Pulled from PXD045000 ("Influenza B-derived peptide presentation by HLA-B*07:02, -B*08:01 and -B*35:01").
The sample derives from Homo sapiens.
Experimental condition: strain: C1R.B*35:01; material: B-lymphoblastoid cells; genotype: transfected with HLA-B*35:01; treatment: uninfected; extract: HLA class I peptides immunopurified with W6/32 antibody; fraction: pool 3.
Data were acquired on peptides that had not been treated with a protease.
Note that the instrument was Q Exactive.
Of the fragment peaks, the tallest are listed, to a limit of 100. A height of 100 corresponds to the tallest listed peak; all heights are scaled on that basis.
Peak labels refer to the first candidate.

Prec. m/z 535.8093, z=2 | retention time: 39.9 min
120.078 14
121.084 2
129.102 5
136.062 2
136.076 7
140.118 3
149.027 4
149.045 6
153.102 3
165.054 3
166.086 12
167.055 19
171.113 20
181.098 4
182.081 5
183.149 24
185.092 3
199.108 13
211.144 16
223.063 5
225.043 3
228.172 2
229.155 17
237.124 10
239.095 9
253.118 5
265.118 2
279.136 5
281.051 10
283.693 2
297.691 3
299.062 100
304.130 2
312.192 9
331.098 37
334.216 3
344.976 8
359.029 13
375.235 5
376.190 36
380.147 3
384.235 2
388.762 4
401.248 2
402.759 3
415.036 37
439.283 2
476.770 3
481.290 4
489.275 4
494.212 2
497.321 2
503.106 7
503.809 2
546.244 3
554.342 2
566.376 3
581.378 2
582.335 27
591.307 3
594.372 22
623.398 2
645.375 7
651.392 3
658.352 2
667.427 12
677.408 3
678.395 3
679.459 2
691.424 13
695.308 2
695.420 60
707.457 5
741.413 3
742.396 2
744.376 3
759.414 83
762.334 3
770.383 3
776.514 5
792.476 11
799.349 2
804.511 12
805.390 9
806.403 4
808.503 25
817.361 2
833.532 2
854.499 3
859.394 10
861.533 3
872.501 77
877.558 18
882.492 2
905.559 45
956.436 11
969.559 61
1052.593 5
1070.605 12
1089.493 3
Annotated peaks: y2 +IM(ox) 279.136, y3 +P 376.190, y4 +I 489.275, y5 +R 645.375, y6 +N 759.414, y7 +I 872.501, y8 +P 969.559, b2 +TP 199.108, b3 +I 312.192, b5 +NR 582.335, b6 +I 695.420, b7 +P 792.476, b8 +I 905.559, y5-CH4SO 581.378, y6-NH3 742.396, y7-CH4SO 808.503, y8-NH3^2+ 476.770, b2-H2O 181.098, b6-H2O 677.408, b6-NH3 678.395, a2 171.113, a5 554.342, a6 667.427, a8 877.558, precursor-CH4SO^2+ 503.809, precursor 1070.605, internal-PI-CO 183.149, internal-PI 211.144, internal-INR 384.235, internal-PINR 481.290, internal-INRI 497.321, internal-PINRI 594.372, internal-PINRIP 691.424
Peptide: TPINRIPIM(ox)
Probability: 99%
Molecular formula: C47H83N13O13S
Matched intensity: 56%
Stretches of unproven order: none